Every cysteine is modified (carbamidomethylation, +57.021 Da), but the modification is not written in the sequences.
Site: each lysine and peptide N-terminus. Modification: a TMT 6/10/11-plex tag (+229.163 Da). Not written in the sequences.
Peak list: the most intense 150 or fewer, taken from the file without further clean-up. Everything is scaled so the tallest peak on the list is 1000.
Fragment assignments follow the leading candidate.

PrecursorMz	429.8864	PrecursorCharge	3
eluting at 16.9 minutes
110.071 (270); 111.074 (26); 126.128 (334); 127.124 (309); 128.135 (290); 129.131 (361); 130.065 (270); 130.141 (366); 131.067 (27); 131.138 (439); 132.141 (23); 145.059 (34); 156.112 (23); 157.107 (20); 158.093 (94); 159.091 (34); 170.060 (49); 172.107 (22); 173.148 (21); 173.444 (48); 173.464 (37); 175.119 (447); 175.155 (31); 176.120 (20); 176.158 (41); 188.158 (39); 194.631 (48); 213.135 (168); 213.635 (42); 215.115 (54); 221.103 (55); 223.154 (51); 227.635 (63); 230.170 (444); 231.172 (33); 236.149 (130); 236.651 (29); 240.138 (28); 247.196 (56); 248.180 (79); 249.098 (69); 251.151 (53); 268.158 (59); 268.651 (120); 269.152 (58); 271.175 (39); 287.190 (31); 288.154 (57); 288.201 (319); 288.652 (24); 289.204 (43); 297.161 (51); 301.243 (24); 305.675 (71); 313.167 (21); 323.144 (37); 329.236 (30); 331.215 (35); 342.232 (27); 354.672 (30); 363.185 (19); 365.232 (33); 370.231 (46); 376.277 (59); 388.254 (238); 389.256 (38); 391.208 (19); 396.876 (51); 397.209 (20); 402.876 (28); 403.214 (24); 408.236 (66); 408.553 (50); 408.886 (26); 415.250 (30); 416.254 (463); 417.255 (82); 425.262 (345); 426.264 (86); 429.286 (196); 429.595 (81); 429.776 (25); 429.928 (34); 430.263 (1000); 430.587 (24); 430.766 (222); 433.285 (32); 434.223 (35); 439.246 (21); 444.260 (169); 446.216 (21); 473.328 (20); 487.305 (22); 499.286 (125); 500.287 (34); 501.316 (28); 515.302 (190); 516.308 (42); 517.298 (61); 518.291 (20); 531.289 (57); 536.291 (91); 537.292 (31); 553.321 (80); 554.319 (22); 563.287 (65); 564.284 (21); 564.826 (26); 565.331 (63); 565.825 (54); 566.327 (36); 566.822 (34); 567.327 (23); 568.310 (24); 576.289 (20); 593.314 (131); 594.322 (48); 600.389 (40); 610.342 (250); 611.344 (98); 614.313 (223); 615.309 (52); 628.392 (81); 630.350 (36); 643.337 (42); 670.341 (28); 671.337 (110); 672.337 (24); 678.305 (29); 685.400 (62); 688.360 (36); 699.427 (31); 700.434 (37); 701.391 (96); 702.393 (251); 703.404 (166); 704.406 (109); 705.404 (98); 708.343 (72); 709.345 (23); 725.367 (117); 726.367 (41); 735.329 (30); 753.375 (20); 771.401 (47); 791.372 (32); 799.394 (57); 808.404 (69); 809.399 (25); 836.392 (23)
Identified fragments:
175.119 y1
288.201 y2
425.262 y3
213.135 y3++
553.321 y4
610.342 y5
305.675 y5++
725.367 y6
363.185 y6++
416.254 b1
563.287 b2
678.305 b3
735.329 b4
157.107 y1-H2O
158.093 y1-NH3
271.175 y2-NH3
408.236 y3-NH3
536.291 y4-NH3
268.651 y4-NH3++
593.314 y5-NH3
297.161 y5-NH3++
708.343 y6-NH3
354.672 y6-NH3++
808.404 y7-CH4SO
499.286 b2-CH4SO
614.313 b3-CH4SO
671.337 b4-CH4SO
799.394 b5-CH4SO
388.254 a1
408.553 parent-CH4SO+++
223.154 HL-CO internal
251.151 HL internal
323.144 GQH internal
110.071 H immonium
159.091 W immonium
230.170 whole tag
126.128 tag reporter
127.124 tag reporter
128.135 tag reporter
129.131 tag reporter
130.141 tag reporter
131.138 tag reporter
111.074 H immonium isotope
132.141 tag reporter isotope
176.120 y1 isotope
213.635 y3++ isotope
231.172 whole tag isotope
269.152 y4-NH3++ isotope
289.204 y2 isotope
389.256 a1 isotope
408.886 parent-CH4SO+++ isotope
417.255 b1 isotope
426.264 y3 isotope
500.287 b2-CH4SO isotope
537.292 y4-NH3 isotope
554.319 y4 isotope
594.322 y5-NH3 isotope
611.344 y5 isotope
672.337 b4-CH4SO isotope
709.345 y6-NH3 isotope
726.367 y6 isotope
Peptide: WM(+15.99)N(+0.98)GQHLR (0.98)
Chemical formula: C53[13C]4H87N16[15N]O15S | Monoisotopic mass: 1286.6393 Da | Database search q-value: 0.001

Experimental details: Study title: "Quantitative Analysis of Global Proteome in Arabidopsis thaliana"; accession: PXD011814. The biological material was derived from Arabidopsis thaliana. Sample conditions: material: seedling. enzyme=trypsin. Fragmentation was carried out by HCD, with Q Exactive as the instrument.